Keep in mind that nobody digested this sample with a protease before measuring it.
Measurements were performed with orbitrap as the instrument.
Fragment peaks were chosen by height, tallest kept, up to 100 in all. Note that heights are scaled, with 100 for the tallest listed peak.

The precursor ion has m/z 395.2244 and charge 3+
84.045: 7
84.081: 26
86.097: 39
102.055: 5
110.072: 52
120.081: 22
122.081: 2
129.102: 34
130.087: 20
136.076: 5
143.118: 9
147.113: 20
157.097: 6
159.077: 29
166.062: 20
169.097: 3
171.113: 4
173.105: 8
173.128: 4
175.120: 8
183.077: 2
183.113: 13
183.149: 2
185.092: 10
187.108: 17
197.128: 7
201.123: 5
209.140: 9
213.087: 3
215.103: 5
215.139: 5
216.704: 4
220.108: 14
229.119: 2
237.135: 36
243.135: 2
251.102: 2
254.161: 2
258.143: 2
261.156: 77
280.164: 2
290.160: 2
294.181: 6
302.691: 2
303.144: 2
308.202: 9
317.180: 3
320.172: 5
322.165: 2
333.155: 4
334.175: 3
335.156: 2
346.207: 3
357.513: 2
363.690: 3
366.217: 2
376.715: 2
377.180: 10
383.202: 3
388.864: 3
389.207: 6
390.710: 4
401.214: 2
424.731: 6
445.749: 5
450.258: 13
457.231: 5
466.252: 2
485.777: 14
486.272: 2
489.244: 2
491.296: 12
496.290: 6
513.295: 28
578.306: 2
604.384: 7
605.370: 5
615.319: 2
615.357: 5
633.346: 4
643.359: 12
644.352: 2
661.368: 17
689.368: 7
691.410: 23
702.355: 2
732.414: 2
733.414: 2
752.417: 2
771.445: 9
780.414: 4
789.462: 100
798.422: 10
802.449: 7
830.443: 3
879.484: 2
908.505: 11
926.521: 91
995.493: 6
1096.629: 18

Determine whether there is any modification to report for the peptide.
The answer is no.

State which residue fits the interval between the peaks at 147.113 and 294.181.
That is a gap of 147.068, so it matches phenylalanine (F) (residue mass 147.068).

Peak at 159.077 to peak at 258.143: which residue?
The two peaks differ by 99.066; this matches valine (V), residue mass 99.068.

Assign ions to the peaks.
[(147.113, "y1"), (294.181, "y2"), (789.462, "y6"), (926.521, "y7"), (513.295, "y8++"), (1096.629, "y9"), (366.217, "y9+++"), (159.077, "b2"), (258.143, "b3"), (389.207, "b7++"), (445.749, "b8++"), (129.102, "y1-H2O"), (130.087, "y1-NH3"), (771.445, "y6-H2O"), (908.505, "y7-H2O"), (143.118, "int AV-CO"), (171.113, "int AV"), (209.140, "int VH-CO"), (215.139, "int EI-CO"), (237.135, "int VH"), (243.135, "int EI"), (254.161, "int PR"), (383.202, "int PRE"), (496.290, "int PREI"), (643.359, "int PREIF"), (84.045, "imm. E-H2O"), (84.081, "imm. K-NH3"), (86.097, "imm. L/I"), (102.055, "imm. E"), (110.072, "imm. H"), (120.081, "imm. F")]

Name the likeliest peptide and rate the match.
* SAVHPREIFK | confident